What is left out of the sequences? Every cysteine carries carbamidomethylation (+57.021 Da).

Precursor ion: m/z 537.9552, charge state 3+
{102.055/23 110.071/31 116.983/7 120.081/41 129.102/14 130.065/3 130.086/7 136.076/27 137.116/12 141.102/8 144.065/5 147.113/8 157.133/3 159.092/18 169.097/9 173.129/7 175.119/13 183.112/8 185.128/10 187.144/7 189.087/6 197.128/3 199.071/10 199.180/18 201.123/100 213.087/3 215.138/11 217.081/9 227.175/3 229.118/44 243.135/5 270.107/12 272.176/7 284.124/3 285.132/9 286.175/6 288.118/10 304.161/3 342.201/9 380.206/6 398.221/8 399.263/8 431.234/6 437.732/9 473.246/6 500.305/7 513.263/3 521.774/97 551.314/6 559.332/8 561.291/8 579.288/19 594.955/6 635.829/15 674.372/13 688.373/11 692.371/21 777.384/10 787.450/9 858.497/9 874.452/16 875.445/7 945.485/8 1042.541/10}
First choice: DLLLDPAWEKQQR
Reliability: almost certain, 99%
Alternative assignments: none close
Calculated mass: 1610.8417 Da
Mass error: +1.3 ppm
Intensity explained: 56%
Backbone bonds with an ion: 10 of 12
Neutral mass: 1610.844 Da
Stretches of unproven order: D1-L2
What each peak is:
102.06,immonium E
141.10,internal PA-28
159.09,immonium W
169.10,internal PA
175.12,y(1)
199.18,internal LL-28
201.12,a(2)
213.09,internal DP
227.18,internal LL
229.12,b(2)
284.12,internal DPA
342.20,b(3)
431.23,y(3)
437.73,y(6)^2
473.25,y(7)^2
513.26,y(8)-17^2
521.77,y(8)^2
559.33,y(4)
579.29,y(9)^2
635.83,y(10)^2
688.37,y(5)
692.37,y(11)^2
874.45,y(6)
945.49,y(7)
1042.54,y(8)

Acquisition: Sample organism: Homo sapiens. Sample details: material: breast tumour tissue (FFPE) spiked with super-SILAC mix. The protease used was trypsin. Ion dissociation was performed by HCD.